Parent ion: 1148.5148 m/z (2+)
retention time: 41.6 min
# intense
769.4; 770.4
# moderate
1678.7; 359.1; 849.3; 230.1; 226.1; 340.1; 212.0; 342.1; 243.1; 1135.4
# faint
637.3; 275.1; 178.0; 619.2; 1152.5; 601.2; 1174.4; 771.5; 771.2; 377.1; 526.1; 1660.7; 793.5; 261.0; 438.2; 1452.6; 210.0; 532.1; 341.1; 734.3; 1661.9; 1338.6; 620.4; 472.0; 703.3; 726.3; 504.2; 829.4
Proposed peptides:
#1 QTFLEPQNSVSSEETDDNKQ (0.90)
PTMs: none
Elemental formula: C94H146N26O41
Monoisotopic mass: 2295.0139 Da
Cleavage: one end was not made by the enzyme
Peak identities:
212.0: b2-H2O
230.1: b2
275.1: y2
359.1: b3-H2O
377.1: b3
504.2: y4
619.2: y5 or b5
703.3: y6-NH3
849.3: y7
1135.4: y10-NH3
1152.5: y10
1338.6: y12
1452.6: y13

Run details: The proteins were cleaved with trypsin. These are HCD spectra. Fragment tolerance: 0.5 m/z.